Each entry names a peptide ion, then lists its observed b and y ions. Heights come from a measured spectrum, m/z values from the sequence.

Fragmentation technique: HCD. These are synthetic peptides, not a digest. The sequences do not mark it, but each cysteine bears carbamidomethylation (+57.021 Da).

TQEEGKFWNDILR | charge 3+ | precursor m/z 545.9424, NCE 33
(175.119,29) y1,(230.114,56) b2,(288.203,21) y2,(359.156,6) b3,
(401.287,42) y3,(408.722,1) y6^2+,(482.256,1) y7^2+,(488.199,1) b4,
(516.314,39) y4,(546.303,22) y8^2+,(574.814,38) y9^2+,(630.357,77) y5,
(639.336,19) y10^2+,(703.857,39) y11^2+,(731.354,3) b12^2+,(767.886,2) y12^2+,
(816.436,90) y6,(820.384,3) b7,(963.505,100) y7,(1148.621,11) y9,
(1277.664,2) y10

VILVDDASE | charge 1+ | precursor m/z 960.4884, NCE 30
(213.160,48) b2,(235.092,7) y2,(326.244,100) b3,(421.157,4) y4,
(425.312,36) b4,(536.183,17) y5,(540.339,20) b5,(635.252,42) y6,
(655.366,25) b6,(726.403,39) b7,(748.336,45) y7,(813.435,18) b8

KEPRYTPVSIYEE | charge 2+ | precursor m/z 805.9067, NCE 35
(148.060,32) y1,(258.145,15) b2,(277.103,34) y2,(388.208,20) b6^2+,
(436.735,16) b7^2+,(440.166,38) y3,(486.269,34) b8^2+,(511.299,11) b4,
(529.785,100) b9^2+,(586.327,43) b10^2+,(667.859,13) b11^2+,(674.362,9) b5,
(732.380,8) b12^2+,(775.410,33) b6,(872.462,4) b7,(971.531,51) b8,
(1058.563,64) b9,(1171.647,76) b10,(1334.710,18) b11,(1353.668,25) y11

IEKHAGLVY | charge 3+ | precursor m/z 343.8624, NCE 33
(182.081,100) y1,(243.134,10) b2,(318.677,5) b6^2+,(375.219,6) b7^2+,
(394.227,14) y7^2+,(636.346,43) b6,(749.430,14) b7

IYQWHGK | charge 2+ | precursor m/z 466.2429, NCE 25
(147.113,11) y1,(204.134,11) y2,(277.155,27) b2,(328.169,5) y5^2+,
(341.193,19) y3,(405.213,11) b3,(409.701,45) y6^2+,(527.273,32) y4,
(591.293,1) b4,(655.331,100) y5,(728.352,4) b5,(818.394,89) y6

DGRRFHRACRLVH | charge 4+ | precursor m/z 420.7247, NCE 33
(156.077,100) y1,(243.133,12) b4^2+,(255.145,6) y2,(309.167,2) b7^3+,
(316.667,1) b5^2+,(350.191,3) y8^3+,(368.229,5) y3,(378.203,7) y6^2+,
(399.214,7) y9^3+,(438.223,15) b10^3+,(451.247,3) y10^3+,(456.253,8) y7^2+,
(475.918,21) b11^3+,(508.941,51) b12^3+,(524.783,4) y8^2+,(598.317,8) y9^2+,
(755.398,2) y6

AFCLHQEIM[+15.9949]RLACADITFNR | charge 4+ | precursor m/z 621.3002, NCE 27
(175.119,4) y1,(218.619,2) y3^2+,(219.113,12) b2,(269.143,12) y4^2+,
(289.162,10) y2,(325.685,3) y5^2+,(379.143,5) b3,(436.230,44) y3,
(443.697,2) b7^2+,(496.248,2) b12^3+,(498.732,1) y8^2+,(534.251,2) y9^2+,
(537.278,100) y4,(549.591,3) b13^3+,(573.271,1) b14^3+,(611.613,8) b15^3+,
(629.286,4) b5,(650.362,22) y5,(651.808,2) b10^2+,(664.324,8) y16^3+,
(682.990,8) b17^3+,(702.019,6) y17^3+,(708.350,7) b11^2+,(742.361,7) y12^2+,
(743.868,18) b12^2+,(755.363,64) y18^3+,(765.389,12) y6,(798.903,3) y13^2+,
(804.385,12) y19^3+,(823.884,16) b13^2+,(836.426,6) y7,(859.402,7) b14^2+,
(863.424,4) y14^2+,(886.388,3) b7,(916.916,88) b15^2+,(927.453,5) y15^2+,
(973.458,9) b16^2+,(995.983,1) y16^2+